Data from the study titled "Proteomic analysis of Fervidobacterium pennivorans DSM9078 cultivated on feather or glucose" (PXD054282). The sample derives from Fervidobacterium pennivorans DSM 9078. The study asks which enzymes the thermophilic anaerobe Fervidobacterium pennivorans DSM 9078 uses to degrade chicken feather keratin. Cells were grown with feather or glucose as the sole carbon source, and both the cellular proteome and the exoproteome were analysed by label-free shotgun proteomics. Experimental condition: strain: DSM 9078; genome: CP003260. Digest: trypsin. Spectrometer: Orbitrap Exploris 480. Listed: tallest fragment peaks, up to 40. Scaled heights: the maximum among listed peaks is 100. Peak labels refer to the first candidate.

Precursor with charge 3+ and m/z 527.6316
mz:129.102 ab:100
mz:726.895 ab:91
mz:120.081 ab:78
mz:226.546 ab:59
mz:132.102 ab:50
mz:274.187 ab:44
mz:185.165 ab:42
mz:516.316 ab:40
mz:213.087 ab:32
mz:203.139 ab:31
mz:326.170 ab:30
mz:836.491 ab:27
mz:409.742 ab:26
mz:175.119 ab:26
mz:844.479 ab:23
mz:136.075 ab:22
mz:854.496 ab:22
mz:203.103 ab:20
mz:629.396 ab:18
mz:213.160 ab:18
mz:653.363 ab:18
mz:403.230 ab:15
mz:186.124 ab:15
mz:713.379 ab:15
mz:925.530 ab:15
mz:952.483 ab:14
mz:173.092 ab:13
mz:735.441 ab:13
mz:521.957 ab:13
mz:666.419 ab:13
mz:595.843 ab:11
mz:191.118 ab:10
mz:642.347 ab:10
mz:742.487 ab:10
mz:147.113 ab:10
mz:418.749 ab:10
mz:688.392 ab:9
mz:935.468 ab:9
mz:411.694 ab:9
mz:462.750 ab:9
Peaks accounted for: 726.895 is y(11)++ | 120.081 is Imm-F | 274.187 is y(2) | 516.316 is y(4) | 175.119 is y(1) | 136.075 is Imm-Y | 854.496 is y(7)-NH3 | 629.396 is y(5) | 653.363 is y(10)++ | 403.230 is y(3) | 952.483 is b(7) | 521.957 is parent-NH3+++ | 595.843 is y(9)++ | 742.487 is y(6) | 935.468 is b(7)-NH3 | 411.694 is b(6)-NH3++
Candidate: KFDRYELILEVR
How sure: confident
PTMs: none; Elemental formula: C73H117N19O20; Precursor mass error: +0.5 ppm; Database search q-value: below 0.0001; Source protein: Alpha-galactosidase (Ferpe_0846, H9UBR9); Protein's organism: Fervidobacterium pennivorans; Neutral mass: 1579.873 Da; Order taken from the database: R4-E6